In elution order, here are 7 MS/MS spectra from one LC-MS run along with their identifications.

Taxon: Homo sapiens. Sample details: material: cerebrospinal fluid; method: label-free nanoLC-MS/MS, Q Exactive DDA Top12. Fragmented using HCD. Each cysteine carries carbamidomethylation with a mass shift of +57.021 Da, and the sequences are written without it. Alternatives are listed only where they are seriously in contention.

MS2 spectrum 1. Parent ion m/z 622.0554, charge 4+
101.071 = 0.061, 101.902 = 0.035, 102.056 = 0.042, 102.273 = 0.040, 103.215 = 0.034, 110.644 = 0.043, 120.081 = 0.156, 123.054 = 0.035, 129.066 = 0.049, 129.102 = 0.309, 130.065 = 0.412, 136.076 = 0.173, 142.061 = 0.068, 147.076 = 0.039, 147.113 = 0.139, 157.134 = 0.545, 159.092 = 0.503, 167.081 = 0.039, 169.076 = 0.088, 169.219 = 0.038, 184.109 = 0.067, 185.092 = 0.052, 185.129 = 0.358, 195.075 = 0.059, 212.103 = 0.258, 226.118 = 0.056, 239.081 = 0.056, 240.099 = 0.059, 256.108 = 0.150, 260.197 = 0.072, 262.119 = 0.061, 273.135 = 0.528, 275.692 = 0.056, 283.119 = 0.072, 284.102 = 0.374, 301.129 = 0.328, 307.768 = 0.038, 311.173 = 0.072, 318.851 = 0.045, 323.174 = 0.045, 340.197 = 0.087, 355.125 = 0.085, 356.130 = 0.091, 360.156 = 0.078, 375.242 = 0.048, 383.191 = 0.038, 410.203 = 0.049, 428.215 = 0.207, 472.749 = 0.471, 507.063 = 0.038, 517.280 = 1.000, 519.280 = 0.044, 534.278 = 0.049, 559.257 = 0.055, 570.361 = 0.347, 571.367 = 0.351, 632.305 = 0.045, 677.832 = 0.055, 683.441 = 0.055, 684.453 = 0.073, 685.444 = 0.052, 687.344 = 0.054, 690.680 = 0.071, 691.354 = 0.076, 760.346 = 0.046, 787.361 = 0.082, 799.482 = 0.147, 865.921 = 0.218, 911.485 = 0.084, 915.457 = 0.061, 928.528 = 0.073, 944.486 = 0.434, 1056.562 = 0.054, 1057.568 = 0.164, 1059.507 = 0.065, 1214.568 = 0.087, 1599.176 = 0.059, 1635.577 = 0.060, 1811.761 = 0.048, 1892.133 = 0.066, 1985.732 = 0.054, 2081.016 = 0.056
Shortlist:
1. NWNPNKPFDQALDPSKDPCLK selected as M+1, 90%
Calculated monoisotopic mass: 2483.1903 Da
Peak assignments:
Imm-Q 101.071
Imm-F 120.081
y1-H2O 129.102
y1 147.113
internal AL-CO 157.134
Imm-W 159.092
internal PS-H2O 167.081
internal NP-CO 184.109
internal PS 185.092
internal AL 185.129
internal NP 212.103
y2 260.197
a2 273.135
b2-H2O 283.119
b2-NH3 284.102
b2 301.129
internal PNK 340.197
internal PFD 360.156
internal DQAL 428.215
y8++ 472.749
y4 517.280
y5 632.305
y12-NH3++ 677.832
y18+++ 690.680
y15++ 865.921
y8 944.486
y9 1059.507

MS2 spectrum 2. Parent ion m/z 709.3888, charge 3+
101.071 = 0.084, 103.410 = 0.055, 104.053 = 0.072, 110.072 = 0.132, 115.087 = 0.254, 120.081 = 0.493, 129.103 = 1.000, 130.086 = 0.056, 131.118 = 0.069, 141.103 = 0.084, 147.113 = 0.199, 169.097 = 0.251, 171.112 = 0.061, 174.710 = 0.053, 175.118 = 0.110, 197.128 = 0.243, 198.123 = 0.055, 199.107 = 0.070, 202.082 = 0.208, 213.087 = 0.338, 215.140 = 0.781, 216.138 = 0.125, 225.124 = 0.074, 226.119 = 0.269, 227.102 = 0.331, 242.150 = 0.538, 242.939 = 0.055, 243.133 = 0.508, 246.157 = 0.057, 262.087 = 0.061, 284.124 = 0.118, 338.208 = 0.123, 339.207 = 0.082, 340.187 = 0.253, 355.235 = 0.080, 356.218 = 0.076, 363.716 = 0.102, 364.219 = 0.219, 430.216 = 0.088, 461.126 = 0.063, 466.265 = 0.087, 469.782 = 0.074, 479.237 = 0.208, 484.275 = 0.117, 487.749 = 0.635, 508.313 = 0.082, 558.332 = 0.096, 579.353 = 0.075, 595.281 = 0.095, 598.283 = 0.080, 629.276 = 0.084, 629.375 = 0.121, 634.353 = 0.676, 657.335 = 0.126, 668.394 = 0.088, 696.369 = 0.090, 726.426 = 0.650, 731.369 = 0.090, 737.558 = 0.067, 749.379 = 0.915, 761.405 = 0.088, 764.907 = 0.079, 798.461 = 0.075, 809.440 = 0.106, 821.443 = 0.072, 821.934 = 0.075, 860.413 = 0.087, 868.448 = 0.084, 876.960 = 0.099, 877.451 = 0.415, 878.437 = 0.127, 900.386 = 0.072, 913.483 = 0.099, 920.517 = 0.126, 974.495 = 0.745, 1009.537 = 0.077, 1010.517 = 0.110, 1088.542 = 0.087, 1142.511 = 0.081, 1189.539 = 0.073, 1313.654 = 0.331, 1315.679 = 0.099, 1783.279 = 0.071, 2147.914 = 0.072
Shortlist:
1. ELLQLSKPELPQDGTSTLR selected as M+1, 90%
Calculated monoisotopic mass: 2124.1426 Da
Peak assignments:
Imm-Q 101.071
y1 175.118
internal PQ-CO 198.123
internal PE-CO 199.107
a2 215.140
b2-H2O 225.124
internal PQ 226.119
internal PE 227.102
internal LQ 242.150
b2 243.133
b3-H2O 338.208
internal PEL 340.187
internal LLQ 355.235
b3 356.218
y8-H2O++ 430.216
b4-H2O 466.265
y9-NH3++ 479.237
b4 484.275
y9++ 487.749
b5-H2O 579.353
y6 634.353
y12++ 657.335
y7-H2O 731.369
y7 749.379
y14++ 764.907
y15++ 821.443
y8-NH3 860.413
y16-NH3++ 876.960
y8 877.451
y9 974.495
y12 1313.654

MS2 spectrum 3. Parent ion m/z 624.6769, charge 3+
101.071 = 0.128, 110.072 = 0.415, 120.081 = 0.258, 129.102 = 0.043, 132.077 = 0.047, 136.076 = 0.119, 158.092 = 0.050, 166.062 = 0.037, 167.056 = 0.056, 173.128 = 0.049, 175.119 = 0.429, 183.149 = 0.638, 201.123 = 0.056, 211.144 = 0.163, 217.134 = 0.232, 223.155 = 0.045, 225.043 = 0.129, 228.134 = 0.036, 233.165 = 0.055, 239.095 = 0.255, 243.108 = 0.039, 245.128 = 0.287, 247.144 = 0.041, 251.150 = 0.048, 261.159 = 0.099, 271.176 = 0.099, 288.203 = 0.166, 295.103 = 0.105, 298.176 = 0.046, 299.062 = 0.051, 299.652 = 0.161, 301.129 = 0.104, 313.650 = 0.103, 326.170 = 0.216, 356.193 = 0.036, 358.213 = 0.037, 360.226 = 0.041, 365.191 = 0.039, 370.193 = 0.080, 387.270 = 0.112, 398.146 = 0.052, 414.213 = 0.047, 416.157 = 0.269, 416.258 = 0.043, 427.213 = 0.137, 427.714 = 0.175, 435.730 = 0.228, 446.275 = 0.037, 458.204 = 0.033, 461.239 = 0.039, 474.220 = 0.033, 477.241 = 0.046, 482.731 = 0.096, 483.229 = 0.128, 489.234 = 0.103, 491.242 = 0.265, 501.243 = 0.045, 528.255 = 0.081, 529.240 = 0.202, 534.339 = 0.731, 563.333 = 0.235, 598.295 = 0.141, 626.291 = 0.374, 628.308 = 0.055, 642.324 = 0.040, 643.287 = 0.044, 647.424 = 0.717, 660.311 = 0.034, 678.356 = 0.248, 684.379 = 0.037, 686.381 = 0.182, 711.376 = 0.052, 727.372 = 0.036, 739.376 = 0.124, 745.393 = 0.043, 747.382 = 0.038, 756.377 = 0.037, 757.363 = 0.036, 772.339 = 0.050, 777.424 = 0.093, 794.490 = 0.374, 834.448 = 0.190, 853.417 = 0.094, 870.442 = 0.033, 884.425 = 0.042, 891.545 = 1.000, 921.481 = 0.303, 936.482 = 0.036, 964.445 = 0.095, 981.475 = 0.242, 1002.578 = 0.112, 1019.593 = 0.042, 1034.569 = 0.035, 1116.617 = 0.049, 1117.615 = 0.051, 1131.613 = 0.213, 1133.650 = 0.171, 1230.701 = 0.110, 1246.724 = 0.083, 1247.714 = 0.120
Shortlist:
1. PLDYHLNQPFIFVLR, 99%
Calculated monoisotopic mass: 1871.0094 Da
Peak assignments:
Imm-Q 101.071
Imm-H 110.072
Imm-F 120.081
Imm-Y 136.076
y1-NH3 158.092
y1 175.119
a2 183.149
b2 211.144
internal PF-CO 217.134
internal HL-CO 223.155
internal LN 228.134
internal FI-CO 233.165
internal NQ 243.108
internal PF 245.128
internal FV 247.144
internal HL 251.150
internal FI 261.159
y2-NH3 271.176
y2 288.203
a3 298.176
internal YH 301.129
b5++ 313.650
b3 326.170
internal LNQ 356.193
internal PFI 358.213
internal IFV 360.226
internal HLN 365.191
b6++ 370.193
y3 387.270
internal YHL 414.213
internal DYH 416.157
b7++ 427.213
y7++ 446.275
a4 461.239
b8-NH3++ 482.731
b4 489.234
b8++ 491.242
internal YHLN 528.255
internal LDYH 529.240
y4 534.339
a5 598.295
b5 626.291
y5 647.424
b6 739.376
y6 794.490
b7 853.417
y7 891.545
b8-NH3 964.445
b8 981.475
y8-NH3 1002.578
y8 1019.593
y9-NH3 1116.617
y9-NH3 M+1 1117.615
y9 1133.650
y10 1246.724

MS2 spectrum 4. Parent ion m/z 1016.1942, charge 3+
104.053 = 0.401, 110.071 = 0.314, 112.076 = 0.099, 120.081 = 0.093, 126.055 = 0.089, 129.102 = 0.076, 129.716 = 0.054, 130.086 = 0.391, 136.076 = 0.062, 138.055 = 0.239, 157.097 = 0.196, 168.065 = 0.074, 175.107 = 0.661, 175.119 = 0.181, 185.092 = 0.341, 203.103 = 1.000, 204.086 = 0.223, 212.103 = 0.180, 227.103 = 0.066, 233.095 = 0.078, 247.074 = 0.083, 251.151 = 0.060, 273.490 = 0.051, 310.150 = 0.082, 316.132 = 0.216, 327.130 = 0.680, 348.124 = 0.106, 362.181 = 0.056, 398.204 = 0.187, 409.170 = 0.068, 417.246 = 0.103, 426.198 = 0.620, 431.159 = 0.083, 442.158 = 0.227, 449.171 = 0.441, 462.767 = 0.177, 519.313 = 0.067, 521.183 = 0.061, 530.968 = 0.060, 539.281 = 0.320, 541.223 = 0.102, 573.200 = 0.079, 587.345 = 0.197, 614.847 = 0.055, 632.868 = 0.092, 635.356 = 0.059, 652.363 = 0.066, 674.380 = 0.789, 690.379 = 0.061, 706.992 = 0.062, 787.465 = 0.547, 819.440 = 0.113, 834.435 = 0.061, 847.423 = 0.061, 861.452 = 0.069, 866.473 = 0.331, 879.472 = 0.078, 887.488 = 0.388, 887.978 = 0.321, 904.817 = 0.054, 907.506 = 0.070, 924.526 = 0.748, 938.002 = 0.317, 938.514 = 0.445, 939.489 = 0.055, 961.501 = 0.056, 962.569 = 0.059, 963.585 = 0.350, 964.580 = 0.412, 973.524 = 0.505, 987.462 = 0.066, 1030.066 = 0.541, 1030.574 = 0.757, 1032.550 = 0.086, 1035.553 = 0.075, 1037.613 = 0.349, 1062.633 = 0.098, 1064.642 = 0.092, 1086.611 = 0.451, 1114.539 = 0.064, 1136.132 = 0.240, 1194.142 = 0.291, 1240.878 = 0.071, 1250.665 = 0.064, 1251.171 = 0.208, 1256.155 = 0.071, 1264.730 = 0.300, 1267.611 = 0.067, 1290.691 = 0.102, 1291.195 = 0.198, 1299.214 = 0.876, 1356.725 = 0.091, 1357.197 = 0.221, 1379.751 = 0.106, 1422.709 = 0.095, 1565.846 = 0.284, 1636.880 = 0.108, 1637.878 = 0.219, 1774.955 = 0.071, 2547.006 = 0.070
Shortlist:
1. TTMDPNDVILATHASVDNLLHLSGLLER selected as M+1, 90%
Calculated monoisotopic mass: 3044.5601 Da
Peak assignments:
Imm-M 104.053
Imm-H 110.071
a2 175.107
y1 175.119
b2-H2O 185.092
b2 203.103
internal PN 212.103
internal TM 233.095
internal MD 247.074
internal LH 251.151
internal ATH 310.150
b3-H2O 316.132
internal DPN 327.130
internal TMD 348.124
y3 417.246
internal PNDV 426.198
b4-H2O 431.159
internal DPND 442.158
b4 449.171
y8++ 462.767
y9++ 519.313
internal PNDVI 539.281
y5 587.345
y11++ 632.868
internal PNDVIL 652.363
y6 674.380
y12++ 690.379
y7 787.465
y16++ 887.488
y25+++ 904.817
y8-NH3 907.506
y8 924.526
y17++ 938.002
y18++ 973.524
b9 987.462
y19++ 1030.066
y19++ M+1 1030.574
y9 1037.613
y20++ 1086.611
y21++ 1136.132
y23++ 1250.665
y23++ M+1 1251.171
y11 1264.730
y24-NH3++ 1290.691
y24-NH3++ M+1 1291.195
y24++ 1299.214
y25++ 1356.725
y12 1379.751
y14 1565.846
y15 1636.880
y15 M+1 1637.878

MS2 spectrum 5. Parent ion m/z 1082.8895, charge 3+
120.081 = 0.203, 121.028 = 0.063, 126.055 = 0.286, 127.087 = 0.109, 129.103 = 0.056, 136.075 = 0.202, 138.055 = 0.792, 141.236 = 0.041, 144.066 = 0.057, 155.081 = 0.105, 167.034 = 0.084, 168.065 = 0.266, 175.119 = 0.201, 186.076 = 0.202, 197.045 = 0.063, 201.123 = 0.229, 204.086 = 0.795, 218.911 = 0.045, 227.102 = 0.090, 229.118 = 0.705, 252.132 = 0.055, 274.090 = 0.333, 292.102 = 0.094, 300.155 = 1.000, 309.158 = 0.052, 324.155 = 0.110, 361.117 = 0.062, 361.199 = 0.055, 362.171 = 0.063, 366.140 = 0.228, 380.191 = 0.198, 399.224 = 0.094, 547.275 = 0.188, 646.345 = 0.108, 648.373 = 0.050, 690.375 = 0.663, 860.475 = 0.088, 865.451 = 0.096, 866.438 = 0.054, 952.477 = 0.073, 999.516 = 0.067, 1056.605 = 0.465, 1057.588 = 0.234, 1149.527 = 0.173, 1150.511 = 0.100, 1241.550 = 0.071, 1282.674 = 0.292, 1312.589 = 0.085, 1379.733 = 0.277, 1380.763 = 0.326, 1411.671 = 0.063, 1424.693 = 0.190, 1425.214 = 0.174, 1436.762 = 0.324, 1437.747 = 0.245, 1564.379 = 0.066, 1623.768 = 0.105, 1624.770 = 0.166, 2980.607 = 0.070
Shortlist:
1. DLAVPPNAPFQLSCEAVGPPEPVTIVWWR selected as M+1, 90%
Calculated monoisotopic mass: 3244.6379 Da
Peak assignments:
Imm-F 120.081
internal GP-CO 127.087
internal GP 155.081
y1 175.119
a2 201.123
internal PE 227.102
b2 229.118
internal GPP 252.132
b3 300.155
internal PPE 324.155
internal CEA 361.117
y2 361.199
internal PPNA 380.191
b4 399.224
y3 547.275
y4 646.345
y11++ 690.375
y6 860.475
y8 1056.605
y10 1282.674
y11 1379.733
y12 1436.762

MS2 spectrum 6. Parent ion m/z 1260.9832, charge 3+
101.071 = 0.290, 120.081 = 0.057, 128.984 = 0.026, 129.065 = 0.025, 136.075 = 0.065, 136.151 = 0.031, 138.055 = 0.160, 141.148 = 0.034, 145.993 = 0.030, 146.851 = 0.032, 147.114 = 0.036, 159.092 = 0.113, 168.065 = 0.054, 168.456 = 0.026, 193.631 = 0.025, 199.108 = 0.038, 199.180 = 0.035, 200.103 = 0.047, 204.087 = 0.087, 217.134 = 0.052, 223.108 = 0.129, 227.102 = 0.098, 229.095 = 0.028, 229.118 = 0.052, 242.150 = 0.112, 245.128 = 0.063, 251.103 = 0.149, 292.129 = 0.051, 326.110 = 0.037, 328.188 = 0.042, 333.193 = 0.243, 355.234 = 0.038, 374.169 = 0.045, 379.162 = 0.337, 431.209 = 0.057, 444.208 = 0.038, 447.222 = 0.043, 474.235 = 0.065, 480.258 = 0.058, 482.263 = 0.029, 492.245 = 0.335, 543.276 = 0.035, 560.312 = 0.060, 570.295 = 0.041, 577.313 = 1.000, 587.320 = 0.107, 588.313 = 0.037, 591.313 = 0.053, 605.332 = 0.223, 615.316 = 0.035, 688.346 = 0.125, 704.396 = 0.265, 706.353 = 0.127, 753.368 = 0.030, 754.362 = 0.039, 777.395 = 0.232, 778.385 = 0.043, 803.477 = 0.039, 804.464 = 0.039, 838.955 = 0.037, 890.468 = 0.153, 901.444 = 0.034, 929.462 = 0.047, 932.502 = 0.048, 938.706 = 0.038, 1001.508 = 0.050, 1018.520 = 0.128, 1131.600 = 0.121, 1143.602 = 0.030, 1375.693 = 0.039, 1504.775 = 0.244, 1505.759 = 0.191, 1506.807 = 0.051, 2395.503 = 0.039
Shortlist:
1. SYQLLVVENTVEVAQFINNNPEFLQLAEPFWK selected as M+1, 85%
Calculated monoisotopic mass: 3778.9247 Da
Peak assignments:
Imm-Q 101.071
Imm-F 120.081
Imm-Y 136.075
y1 147.114
Imm-W 159.092
internal PE-CO 199.108
internal AQ 200.103
internal PF-CO 217.134
a2 223.108
internal PE 227.102
internal VE 229.118
internal QL 242.150
internal PF 245.128
b2 251.103
internal YQ 292.129
internal VVE 328.188
y2 333.193
internal QLL 355.234
internal PEF 374.169
b3 379.162
internal PFW 431.209
internal VENT 444.208
b4-H2O 474.235
y3 480.258
b4 492.245
y4 577.313
b5-H2O 587.320
b5-NH3 588.313
b5 605.332
internal PEFLQ 615.316
y5-H2O 688.346
b6 704.396
y5 706.353
y6 777.395
b7 803.477
y7 890.468
b8 932.502
y8-NH3 1001.508
y8 1018.520
y9 1131.600
b12 1375.693
y12 1504.775

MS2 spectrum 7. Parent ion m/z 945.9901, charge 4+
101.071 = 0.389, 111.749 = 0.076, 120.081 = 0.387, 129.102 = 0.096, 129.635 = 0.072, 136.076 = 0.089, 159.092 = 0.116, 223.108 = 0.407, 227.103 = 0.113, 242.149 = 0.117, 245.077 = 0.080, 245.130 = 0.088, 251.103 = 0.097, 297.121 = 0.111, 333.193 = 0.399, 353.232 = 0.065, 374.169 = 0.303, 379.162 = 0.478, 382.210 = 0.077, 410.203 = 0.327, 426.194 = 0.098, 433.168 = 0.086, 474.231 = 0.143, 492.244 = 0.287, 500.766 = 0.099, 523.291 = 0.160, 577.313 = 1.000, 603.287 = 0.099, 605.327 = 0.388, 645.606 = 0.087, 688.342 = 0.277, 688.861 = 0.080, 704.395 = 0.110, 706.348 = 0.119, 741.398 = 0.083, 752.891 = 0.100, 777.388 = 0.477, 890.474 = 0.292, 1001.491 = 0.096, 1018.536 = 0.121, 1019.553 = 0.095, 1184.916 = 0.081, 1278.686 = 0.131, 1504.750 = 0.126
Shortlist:
1. SYQLLVVENTVEVAQFINNNPEFLQLAEPFWK selected as M+1, 90%
Calculated monoisotopic mass: 3778.9247 Da
Peak assignments:
Imm-Q 101.071
Imm-F 120.081
y1-H2O 129.102
Imm-Y 136.076
Imm-W 159.092
a2 223.108
internal PE 227.103
internal QL 242.149
internal PF 245.130
b2 251.103
y2 333.193
internal PEF 374.169
b3 379.162
b4-H2O 474.231
b4 492.244
y8-H2O++ 500.766
y4 577.313
b5 605.327
y5-H2O 688.342
b6 704.395
y5 706.348
y12++ 752.891
y6 777.388
y7 890.474
y8-NH3 1001.491
y8 1018.536
y10 1278.686